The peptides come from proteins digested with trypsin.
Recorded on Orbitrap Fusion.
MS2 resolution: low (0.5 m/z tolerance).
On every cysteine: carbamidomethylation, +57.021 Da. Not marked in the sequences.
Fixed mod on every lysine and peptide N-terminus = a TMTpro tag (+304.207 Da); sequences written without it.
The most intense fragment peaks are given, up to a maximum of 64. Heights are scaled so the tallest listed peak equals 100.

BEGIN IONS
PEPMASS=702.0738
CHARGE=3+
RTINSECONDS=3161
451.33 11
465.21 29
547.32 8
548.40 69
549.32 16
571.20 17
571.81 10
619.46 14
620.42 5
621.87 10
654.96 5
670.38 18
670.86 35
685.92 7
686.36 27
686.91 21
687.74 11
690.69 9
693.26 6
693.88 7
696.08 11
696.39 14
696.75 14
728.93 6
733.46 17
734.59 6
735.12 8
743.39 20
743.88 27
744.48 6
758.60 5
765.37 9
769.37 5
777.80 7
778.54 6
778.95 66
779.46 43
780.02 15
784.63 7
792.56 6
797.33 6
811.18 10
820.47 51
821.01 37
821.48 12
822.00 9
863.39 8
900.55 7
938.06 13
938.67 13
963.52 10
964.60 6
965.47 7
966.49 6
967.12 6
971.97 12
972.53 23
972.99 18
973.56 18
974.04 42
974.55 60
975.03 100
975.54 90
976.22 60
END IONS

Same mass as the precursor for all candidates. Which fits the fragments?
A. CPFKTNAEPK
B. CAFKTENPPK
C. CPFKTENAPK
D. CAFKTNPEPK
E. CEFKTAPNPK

C, that is, CPFKTENAPK.

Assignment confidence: 0.99
What each peak is: 548.40 = y2; 778.95 = b8++; 820.47 = y9++; 465.21 = b1; 686.36 = b6++; 743.88 = b7++; 733.46 = y4; 549.32 = y2 iso1; 696.39 = parent-H2O+++; 619.46 = y3; 451.33 = y1; 963.52 = y6; 621.87 = b5++; 734.59 = y4 iso1; 964.60 = y6 iso1; 620.42 = y3 iso1